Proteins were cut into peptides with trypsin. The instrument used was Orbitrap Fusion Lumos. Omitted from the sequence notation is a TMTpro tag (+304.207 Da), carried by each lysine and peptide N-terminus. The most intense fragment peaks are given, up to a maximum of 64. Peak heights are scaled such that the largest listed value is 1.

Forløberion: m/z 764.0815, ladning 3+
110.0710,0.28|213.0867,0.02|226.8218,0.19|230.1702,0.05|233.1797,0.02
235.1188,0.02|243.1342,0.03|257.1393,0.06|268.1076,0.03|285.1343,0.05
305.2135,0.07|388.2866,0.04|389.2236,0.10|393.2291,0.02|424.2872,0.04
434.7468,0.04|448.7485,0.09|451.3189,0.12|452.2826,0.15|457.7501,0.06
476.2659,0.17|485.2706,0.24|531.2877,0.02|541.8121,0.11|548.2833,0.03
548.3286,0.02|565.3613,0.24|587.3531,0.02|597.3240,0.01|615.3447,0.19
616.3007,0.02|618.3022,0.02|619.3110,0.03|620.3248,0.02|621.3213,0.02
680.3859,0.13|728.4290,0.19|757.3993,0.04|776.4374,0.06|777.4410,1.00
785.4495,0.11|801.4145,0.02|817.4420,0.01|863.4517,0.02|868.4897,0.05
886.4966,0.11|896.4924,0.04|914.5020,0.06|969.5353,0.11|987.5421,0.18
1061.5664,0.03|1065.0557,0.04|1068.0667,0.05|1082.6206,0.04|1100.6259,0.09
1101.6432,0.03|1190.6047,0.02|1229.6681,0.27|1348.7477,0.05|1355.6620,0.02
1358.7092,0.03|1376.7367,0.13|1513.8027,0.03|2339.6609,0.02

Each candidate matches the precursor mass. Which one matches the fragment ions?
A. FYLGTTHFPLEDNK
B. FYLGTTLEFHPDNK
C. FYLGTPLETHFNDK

(B)

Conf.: near certain
Peak identities: y1 at 451.3189 | y2 at 565.3613 | y3 at 680.3859 | y4 at 777.4410 | y4 2+ at 389.2236 | y5 at 914.5020 | y5 2+ at 457.7501 | y6 at 1061.5664 | y6 2+ at 531.2877 | y7 at 1190.6047 | b1 at 452.2826 | b2 at 615.3447 | b3 at 728.4290 | b4 at 785.4495 | b5 at 886.4966 | b6 at 987.5421 | b7 at 1100.6259 | b8 at 1229.6681 | b9 at 1376.7367 | b10 at 1513.8027 | b10 2+ at 757.3993 | y2-NH3 at 548.3286 | y5-H2O at 896.4924 | y5-H2O 2+ at 448.7485 | b5-H2O at 868.4897 | b6-H2O at 969.5353 | b7-H2O at 1082.6206 | a1 at 424.2872 | a2 at 587.3531 | a9 at 1348.7477 | int. PD at 213.0867 | int. HP at 235.1188 | int. LE at 243.1342 | int. FH-CO at 257.1393 | int. FH at 285.1343 | Imm-H at 110.0710 | intact tag at 305.2135